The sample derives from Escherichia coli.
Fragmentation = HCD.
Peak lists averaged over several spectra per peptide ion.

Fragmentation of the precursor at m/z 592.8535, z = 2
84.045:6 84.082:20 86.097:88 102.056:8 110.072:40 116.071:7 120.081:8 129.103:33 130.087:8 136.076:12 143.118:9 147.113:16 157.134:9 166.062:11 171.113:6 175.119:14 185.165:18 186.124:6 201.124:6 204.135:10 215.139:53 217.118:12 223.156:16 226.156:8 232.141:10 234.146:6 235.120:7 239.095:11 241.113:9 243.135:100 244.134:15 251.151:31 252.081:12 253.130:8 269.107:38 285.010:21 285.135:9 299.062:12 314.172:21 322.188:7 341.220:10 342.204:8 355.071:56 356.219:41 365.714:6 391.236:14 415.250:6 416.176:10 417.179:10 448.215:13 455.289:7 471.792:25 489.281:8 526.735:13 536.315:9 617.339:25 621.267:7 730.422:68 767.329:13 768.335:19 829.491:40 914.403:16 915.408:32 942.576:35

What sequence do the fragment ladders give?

Precursor record: m/z 592.8535 | charge 2+ | neutral mass 1183.692 Da.

y ladder (C-terminus first), start = water + proton (19.018):
y1 147.113: +128.095 = K
y2 204.135: +57.022 = G
y4 489.281: +285.146 = a gap that fits E + R, or V + W (order open)
y5 617.339: +128.058 = Q
y6 730.422: +113.083 = L/I
y7 829.491: +99.069 = V
y8 942.576: +113.085 = L/I
Going from the last y ion to the whole peptide (MH+): 242.12 = a gap that fits E + L/I, or K + N (order open)

Reading from the N-terminal end, the b series starts at a proton (1.007):
b2 243.135: +242.128 = a gap that fits E + L/I, or K + N (order open)
b3 356.219: +113.084 = L/I
b4 455.289: +99.070 = V

What the steps support is [gap 242.128]LVLQ[gap 285.146]GK; they leave the rest open. Leu and Ile weigh the same, so both are written L.

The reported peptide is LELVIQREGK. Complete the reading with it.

LE accounts for the 242.128 gap (calc. 242.127).
RE accounts for the 285.146 gap (calc. 285.144).
The whole peptide comes to 1183.692 Da, against 1183.692 measured.

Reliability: almost certain, 99%
Peak identities: 147.113 y1, 204.135 y2, 489.281 y4, 617.339 y5, 730.422 y6, 365.714 y6^2+, 829.491 y7, 415.250 y7^2+, 942.576 y8, 471.792 y8^2+, 536.315 y9^2+, 243.135 b2, 356.219 b3, 455.289 b4, 129.103 y1-H2O, 130.087 y1-NH3, 186.124 y2-H2O, 215.139 a2, 341.220 internal VIQ, 342.204 internal ELV, 84.045 imm(E-H2O), 84.082 imm(K-NH3), 86.097 imm(L/I), 102.056 imm(E), 244.134 b2 M+1